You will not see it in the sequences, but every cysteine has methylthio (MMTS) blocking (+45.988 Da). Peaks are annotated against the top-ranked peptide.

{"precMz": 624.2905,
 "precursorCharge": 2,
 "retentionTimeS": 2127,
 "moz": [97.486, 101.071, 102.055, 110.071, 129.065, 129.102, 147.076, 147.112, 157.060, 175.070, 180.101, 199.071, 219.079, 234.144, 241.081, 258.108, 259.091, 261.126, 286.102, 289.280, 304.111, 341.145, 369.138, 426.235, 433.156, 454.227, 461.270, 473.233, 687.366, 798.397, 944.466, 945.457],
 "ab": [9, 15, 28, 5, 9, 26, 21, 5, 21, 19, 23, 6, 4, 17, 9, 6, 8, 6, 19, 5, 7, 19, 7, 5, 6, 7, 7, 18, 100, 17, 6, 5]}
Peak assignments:
| m/z | ion |
|---|---|
| 147.112 | y1 +K |
| 234.144 | y2 +S |
| 461.270 | y4 +NI |
| 687.366 | y6 +PE |
| 944.466 | y8 +EQ |
| 175.070 | b2 +SS |
| 304.111 | b3 +E |
| 433.156 | b4 +E |
| 129.102 | y1-H2O |
| 798.397 | y7-NH3 |
| 157.060 | b2-H2O |
| 286.102 | b3-H2O |
| 147.076 | a2 |
| 241.081 | int EE-H2O |
| 258.108 | int EQ |
| 259.091 | int EE |
| 341.145 | int PEN |
| 454.227 | int PENI |
| 101.071 | immonium Q |
| 102.055 | immonium E |
Call: SSEEQPENISK
Confidence: 99%
Modified residues: none
Elemental formula: C50H82N14O23
Calculated monoisotopic mass: 1246.5677 Da
Precursor error: -1.0 ppm
Explained intensity: 78%
Bond coverage: 7 of 10
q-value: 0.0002

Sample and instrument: Organism: Saccharomyces cerevisiae. The sample: material: whole cell lysate, affinity pulldown eluate; medium: YPD; time: mid-exponential phase. Protein digestion was performed with trypsin. Note that the instrument was Q Exactive.